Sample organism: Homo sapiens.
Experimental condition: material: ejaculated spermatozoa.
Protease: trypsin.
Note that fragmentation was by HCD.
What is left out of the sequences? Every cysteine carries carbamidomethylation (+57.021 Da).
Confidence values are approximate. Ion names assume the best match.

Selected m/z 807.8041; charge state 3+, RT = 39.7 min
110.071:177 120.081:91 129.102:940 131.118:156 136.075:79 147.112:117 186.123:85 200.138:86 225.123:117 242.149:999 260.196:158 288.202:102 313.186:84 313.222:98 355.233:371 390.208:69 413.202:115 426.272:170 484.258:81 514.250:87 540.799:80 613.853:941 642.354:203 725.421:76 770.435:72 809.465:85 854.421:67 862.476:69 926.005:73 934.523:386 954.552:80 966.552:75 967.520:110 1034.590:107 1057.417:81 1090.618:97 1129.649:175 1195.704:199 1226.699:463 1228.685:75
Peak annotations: 110.071 Imm-H | 129.102 y1-H2O | 147.112 y1 | 200.138 int. AK | 225.123 b2-NH3 | 242.149 b2 | 260.196 y2 | 313.186 int. QIA | 313.222 int. IAK | 355.233 b3 | 413.202 int. PTVD | 426.272 b4 | 514.250 int. PTVDT | 613.853 y11^2 | 725.421 y6 | 862.476 y7 | 926.005 y17-NH3^2 | 934.523 y17^2 | 966.552 b9 | 1090.618 y20^2 | 1129.649 y10 | 1195.704 b11 | 1226.699 y11
Top hit: IQIAKPTVDTKPPVAHTNHILK
Confidence in the match: almost certain, 99%
Modified residues: none; Formula: C110H185N31O30; Calculated mass: 2420.3904 Da; Mass error: +0.0 ppm; Bond coverage: 11 of 21; Species: Homo sapiens; Order not shown by the fragments: I1-Q2, P6-D9, T10-K11, P13-A15, T17-I20